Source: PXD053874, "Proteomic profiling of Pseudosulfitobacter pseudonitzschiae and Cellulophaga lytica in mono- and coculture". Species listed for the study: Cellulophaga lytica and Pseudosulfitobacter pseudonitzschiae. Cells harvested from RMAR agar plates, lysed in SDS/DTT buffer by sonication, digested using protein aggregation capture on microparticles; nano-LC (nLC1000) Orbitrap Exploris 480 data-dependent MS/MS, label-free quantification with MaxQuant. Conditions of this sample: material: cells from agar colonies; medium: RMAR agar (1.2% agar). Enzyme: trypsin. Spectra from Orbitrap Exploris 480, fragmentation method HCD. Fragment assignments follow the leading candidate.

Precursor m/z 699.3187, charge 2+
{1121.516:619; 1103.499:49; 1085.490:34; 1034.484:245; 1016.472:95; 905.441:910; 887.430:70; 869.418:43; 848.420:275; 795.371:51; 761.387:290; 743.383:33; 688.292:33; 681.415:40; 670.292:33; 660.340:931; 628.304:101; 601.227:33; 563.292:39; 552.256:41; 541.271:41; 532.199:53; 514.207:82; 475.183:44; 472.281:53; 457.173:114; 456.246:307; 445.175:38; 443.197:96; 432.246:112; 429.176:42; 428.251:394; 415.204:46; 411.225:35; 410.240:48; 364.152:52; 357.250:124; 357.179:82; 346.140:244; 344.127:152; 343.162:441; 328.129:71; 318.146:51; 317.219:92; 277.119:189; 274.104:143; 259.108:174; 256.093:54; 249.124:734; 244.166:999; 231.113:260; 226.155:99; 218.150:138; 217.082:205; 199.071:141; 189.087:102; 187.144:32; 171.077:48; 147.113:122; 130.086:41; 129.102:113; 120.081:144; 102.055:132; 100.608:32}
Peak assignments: 147.113 y1, 218.150 y2, 317.219 y3, 432.246 y4, 563.292 y5, 660.340 y6, 761.387 y7, 848.420 y8, 905.441 y9, 1034.484 y10, 1121.516 y11, 277.119 b2, 364.152 b3, 129.102 y1-H2O, 130.086 y1-NH3, 743.383 y7-H2O, 887.430 y9-H2O, 1016.472 y10-H2O, 1103.499 y11-H2O, 552.256 y11-H2O 2+, 259.108 b2-H2O, 346.140 b3-H2O, 475.183 b4-H2O, 532.199 b5-H2O, 102.055 a1, 249.124 a2, 171.077 ST-H2O internal, 189.087 ST internal, 199.071 SE-H2O internal, 217.082 SE internal, 256.093 SEG-H2O internal, 274.104 SEG internal, 343.162 GSTP internal, 344.127 PMD internal, 443.197 PMDV internal, 445.175 TPMD internal, 120.081 immonium F
Call: EFSEGSTPMDVAK [confident]
Calculated monoisotopic mass: 1396.6180 Da | Bond coverage: 11 of 12 | Protein match: Threonine--tRNA ligase (thrS, F0RHF8) | Organism: Cellulophaga lytica | Neutral mass: 1396.623 Da | Residues whose order the peaks leave open: E1-F2